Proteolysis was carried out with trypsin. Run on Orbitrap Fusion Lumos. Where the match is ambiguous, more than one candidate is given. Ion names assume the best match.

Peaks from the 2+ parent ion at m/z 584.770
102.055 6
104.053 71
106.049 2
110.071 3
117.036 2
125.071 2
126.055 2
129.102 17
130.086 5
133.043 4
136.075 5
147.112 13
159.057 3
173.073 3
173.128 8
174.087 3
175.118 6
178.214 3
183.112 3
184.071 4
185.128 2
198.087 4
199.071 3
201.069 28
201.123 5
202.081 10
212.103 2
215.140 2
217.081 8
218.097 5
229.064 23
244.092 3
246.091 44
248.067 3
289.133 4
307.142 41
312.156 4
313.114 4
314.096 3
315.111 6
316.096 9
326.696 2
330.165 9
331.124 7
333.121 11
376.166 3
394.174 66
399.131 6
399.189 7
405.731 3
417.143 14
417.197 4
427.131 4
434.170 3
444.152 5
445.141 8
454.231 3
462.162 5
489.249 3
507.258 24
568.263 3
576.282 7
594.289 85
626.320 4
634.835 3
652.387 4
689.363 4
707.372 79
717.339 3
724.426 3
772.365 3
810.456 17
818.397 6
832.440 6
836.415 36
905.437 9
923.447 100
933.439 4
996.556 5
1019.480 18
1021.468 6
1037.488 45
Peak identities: [(102.055, "E immonium"), (104.053, "M immonium"), (129.102, "y_1-H2O"), (130.086, "y_1-NH3"), (133.043, "C(cam) immonium"), (147.112, "y_1"), (173.128, "int. LS-CO"), (174.087, "int. NS-CO"), (183.112, "int. LS-H2O"), (184.071, "int. NS-H2O"), (199.071, "int. SE-H2O"), (201.123, "int. LS"), (202.081, "int. NS"), (217.081, "int. SE"), (218.097, "a_2"), (229.064, "b_2-NH3"), (246.091, "b_2"), (248.067, "int. SC(cam)"), (289.133, "y_5-NH3 2+"), (307.142, "y_2"), (312.156, "int. SEL-H2O"), (313.114, "int. NSE-H2O"), (315.111, "b_3-H2O"), (316.096, "b_3-NH3"), (330.165, "int. SEL"), (331.124, "int. NSE"), (333.121, "b_3"), (376.166, "y_3-H2O"), (394.174, "y_3"), (417.197, "int. SELS"), (434.170, "a_4"), (444.152, "b_4-H2O"), (445.141, "b_4-NH3"), (462.162, "b_4"), (489.249, "y_4-H2O"), (507.258, "y_4"), (576.282, "y_5-H2O"), (594.289, "y_5"), (689.363, "y_6-H2O"), (707.372, "y_6"), (818.397, "y_7-H2O"), (836.415, "y_7"), (905.437, "y_8-H2O"), (923.447, "y_8"), (1019.480, "y_9-H2O"), (1037.488, "y_9")]
Best candidate: MNSELSLSC(cam)K (99%)
Mods: carbamidomethylation on C9; Molecular formula: C46H81N13O18S2; Monoisotopic mass: 1167.5264 Da; Matched intensity: 83%; Cleavages seen: 9 of 9